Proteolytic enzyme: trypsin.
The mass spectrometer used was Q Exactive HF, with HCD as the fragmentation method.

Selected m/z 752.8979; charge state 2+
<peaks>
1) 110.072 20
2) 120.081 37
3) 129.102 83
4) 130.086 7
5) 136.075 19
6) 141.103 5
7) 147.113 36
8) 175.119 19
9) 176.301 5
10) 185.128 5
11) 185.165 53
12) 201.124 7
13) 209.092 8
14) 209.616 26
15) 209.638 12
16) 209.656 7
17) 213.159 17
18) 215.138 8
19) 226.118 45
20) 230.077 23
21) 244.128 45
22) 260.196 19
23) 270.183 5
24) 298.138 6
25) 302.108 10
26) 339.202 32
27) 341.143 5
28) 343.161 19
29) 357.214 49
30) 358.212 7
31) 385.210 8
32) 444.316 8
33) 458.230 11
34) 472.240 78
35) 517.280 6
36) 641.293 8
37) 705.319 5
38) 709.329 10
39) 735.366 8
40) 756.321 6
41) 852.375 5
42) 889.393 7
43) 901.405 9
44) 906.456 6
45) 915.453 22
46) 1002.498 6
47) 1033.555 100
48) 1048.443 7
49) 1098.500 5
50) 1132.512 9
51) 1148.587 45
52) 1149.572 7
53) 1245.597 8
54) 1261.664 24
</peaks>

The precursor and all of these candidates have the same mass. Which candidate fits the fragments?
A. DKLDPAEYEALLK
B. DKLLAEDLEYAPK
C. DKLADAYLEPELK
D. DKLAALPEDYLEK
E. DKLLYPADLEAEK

A, i.e. DKLDPAEYEALLK. Count of matched b and y ions: 12 for A, 5 for B, 7 for C, 5 for D and 5 for E.

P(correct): 0.99
Peak identities: 129.102 y1-H2O+ | 130.086 y1-NH3+ | 136.075 imm. Y | 147.113 y1+ | 185.128 internal AL | 226.118 b2-H2O+ | 244.128 b2+ | 260.196 y2+ | 298.138 internal PAE | 339.202 b3-H2O+ | 357.214 b3+ | 444.316 y4+ | 472.240 b4+ | 517.280 y9++ | 1033.555 y9+ | 1132.512 b10+ | 1148.587 y10+ | 1245.597 b11+ | 1261.664 y11+